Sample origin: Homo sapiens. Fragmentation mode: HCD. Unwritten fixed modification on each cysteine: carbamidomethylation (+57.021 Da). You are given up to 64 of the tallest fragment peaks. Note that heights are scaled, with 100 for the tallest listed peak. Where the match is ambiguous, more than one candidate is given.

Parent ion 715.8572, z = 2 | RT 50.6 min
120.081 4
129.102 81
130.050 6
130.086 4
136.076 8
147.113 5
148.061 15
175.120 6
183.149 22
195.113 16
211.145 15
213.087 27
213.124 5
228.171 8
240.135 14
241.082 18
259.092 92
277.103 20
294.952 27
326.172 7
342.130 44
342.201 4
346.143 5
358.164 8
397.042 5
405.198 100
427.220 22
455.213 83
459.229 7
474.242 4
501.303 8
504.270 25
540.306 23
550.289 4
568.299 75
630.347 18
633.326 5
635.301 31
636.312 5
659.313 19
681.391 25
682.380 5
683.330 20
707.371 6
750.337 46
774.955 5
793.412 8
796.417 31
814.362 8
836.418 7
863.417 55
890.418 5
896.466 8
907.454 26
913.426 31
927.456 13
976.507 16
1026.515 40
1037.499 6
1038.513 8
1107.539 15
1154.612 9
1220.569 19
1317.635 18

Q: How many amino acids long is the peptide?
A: It has 12 residues.

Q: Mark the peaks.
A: 130.050 -> y1-H2O; 148.061 -> y1; 183.149 -> a2; 211.145 -> b2; 213.087 -> int(PD); 228.171 -> int(VK); 259.092 -> y2-H2O; 277.103 -> y2; 326.172 -> b3; 342.130 -> int(PDE); 342.201 -> int(IID); 346.143 -> int(DMV); 358.164 -> int(DEI); 405.198 -> y3; 427.220 -> a4; 455.213 -> b4; 459.229 -> int(IDMV); 474.242 -> int(DMVK); 504.270 -> y4; 540.306 -> a5; 550.289 -> b5-H2O; 568.299 -> b5; 633.326 -> b11-H2O²⁺; 635.301 -> y5; 659.313 -> y11²⁺; 681.391 -> b6; 683.330 -> int(PDEIID); 750.337 -> y6; 796.417 -> b7; 863.417 -> y7; 927.456 -> b8; 976.507 -> y8; 1026.515 -> b9; 1154.612 -> b10; 1220.569 -> y10; 1317.635 -> y11

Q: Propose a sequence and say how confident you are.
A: IPDEIIDMVKEE
P(correct): 0.99

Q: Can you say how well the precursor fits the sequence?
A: The calculated m/z comes out at 715.8578, for an error of -0.8 ppm.

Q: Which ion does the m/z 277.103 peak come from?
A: You are looking at y2 at m/z 277.103, which corresponds to the last 2 residues (EE), charge 1+.